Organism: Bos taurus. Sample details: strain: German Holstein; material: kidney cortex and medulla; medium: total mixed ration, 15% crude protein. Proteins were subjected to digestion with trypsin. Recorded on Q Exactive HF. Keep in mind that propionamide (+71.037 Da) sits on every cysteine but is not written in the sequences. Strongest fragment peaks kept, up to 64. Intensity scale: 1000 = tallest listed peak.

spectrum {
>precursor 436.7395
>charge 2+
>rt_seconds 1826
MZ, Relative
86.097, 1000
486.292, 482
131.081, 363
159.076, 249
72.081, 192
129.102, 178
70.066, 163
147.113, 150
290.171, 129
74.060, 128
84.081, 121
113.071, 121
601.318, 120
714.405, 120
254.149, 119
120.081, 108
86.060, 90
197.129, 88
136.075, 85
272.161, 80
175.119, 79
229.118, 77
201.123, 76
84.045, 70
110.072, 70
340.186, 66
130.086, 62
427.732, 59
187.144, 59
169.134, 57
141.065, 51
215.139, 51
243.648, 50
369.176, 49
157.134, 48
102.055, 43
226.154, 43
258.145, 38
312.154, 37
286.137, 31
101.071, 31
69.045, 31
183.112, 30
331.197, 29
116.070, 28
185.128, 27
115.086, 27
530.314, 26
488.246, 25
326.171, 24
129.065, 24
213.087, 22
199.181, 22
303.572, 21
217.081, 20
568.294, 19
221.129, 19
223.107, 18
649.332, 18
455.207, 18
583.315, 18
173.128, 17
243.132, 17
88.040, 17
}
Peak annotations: 147.113 y1, 290.171 y2, 486.292 y4, 243.648 y4²⁺, 601.318 y5, 714.405 y6, 159.076 b2, 272.161 b3, 129.102 y1-H2O, 130.086 y1-NH3, 141.065 b2-H2O, 254.149 b3-H2O, 369.176 b4-H2O, 131.081 a2, 427.732 parent-H2O²⁺, 169.134 internal PV-CO, 187.144 internal TL-CO, 197.129 internal PV, 201.123 internal LD-CO, 213.087 internal DP, 215.139 internal TL, 229.118 internal LD, 243.132 internal VE(+14.02), 312.154 internal DPV, 326.171 internal LDP, 340.186 internal PVE(+14.02), 70.066 immonium P, 72.081 immonium V, 74.060 immonium T, 84.081 immonium K-NH3, 86.097 immonium L/I, 88.040 immonium D
What it could be:
* GTLDPVE(+14.02)K 0.85
Modified residues: methylation on E7; Formula: C38H65N9O14; Mass error: -0.7 ppm; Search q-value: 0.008; Organism: Bos taurus; Measured neutral mass: 871.464 Da; Residues whose order the peaks leave open: G1-T2, P5-V6